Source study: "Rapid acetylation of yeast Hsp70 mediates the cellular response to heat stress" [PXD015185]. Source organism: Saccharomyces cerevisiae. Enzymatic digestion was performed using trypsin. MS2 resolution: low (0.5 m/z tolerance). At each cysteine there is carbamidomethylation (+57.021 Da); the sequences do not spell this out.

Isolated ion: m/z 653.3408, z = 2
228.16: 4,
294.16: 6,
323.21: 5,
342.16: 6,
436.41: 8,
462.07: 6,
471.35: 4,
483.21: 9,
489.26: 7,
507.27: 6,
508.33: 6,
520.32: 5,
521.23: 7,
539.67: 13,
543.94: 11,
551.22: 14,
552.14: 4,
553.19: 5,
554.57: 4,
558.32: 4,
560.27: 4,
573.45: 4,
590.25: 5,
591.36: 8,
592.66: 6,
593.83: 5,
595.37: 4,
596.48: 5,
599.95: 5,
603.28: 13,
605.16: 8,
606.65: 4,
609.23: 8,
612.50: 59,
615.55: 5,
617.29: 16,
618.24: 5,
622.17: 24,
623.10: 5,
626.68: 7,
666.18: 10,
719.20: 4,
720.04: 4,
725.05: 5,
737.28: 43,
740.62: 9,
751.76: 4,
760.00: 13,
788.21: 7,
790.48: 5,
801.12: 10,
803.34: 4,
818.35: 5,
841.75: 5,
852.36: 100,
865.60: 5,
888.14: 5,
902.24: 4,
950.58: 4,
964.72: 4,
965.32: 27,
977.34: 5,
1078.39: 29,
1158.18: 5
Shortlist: {"QVLLDDNTLM[Oxidation]K": "99%"}
Elemental formula: C55H96N14O20S; Calculated mass: 1304.6646 Da; Mass error: +1.9 ppm; Matched intensity: 47%; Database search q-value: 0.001; Protein match: Uncharacterized protein YGR237C (YGR237C, P50089); Location: 619-629; Taxon: Saccharomyces cerevisiae; Precursor neutral mass: 1304.667 Da; Residues the ladder does not order: Q1-V2, T8-L9, M10-K11
Peaks accounted for: y(2) at 294.16, y(4) at 508.33, y(5) at 622.17, y(6) at 737.28, y(7) at 852.36, y(8) at 965.32, y(8)^2 at 483.21, y(9) at 1078.39, y(9)^2 at 539.67, b(2) at 228.16, y(5)-NH3 at 605.16, y(6)-H2O at 719.20, b(3)-H2O at 323.21, b(5)-H2O at 551.22, b(6)-H2O at 666.18, y(5) isotope at 623.10